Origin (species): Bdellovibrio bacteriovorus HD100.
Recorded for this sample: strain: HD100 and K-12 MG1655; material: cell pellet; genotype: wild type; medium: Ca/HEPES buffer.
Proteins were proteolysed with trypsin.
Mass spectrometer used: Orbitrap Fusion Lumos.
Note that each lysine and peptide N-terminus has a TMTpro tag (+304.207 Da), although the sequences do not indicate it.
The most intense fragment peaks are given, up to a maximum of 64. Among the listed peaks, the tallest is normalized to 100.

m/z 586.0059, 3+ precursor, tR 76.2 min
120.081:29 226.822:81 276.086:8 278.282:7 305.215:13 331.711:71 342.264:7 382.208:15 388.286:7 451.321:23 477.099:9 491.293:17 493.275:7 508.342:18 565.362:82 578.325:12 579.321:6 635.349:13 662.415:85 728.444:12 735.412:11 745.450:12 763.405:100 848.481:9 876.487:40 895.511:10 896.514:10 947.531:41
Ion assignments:
y1 +K: 451.321
y2 +G: 508.342
y3 +G: 565.362
y4 +P: 662.415
y4++: 331.711
b1 +W: 491.293
b2 +S: 578.325
b3 +G: 635.349
b4 +Q: 763.405
b5 +L: 876.487
b6 +A: 947.531
a4: 735.412
imm(F): 120.081
tag ion: 305.215
Candidate peptides:
1. WSGQLAFPGGK	confident, 99%
PTMs: only the fixed ones | Chemical formula: C70[13C]14H128N16[15N]4O20 | Monoisotopic mass: 1754.9965 Da | Mass error: -0.3 ppm | Explained intensity: 74% | Bonds covered: 10 of 10 | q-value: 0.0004 | Protein match: MutT/nudix family protein (Bd0654, Q6MQ33) | Position in protein: 70-80 | Measured neutral mass: 1754.996 Da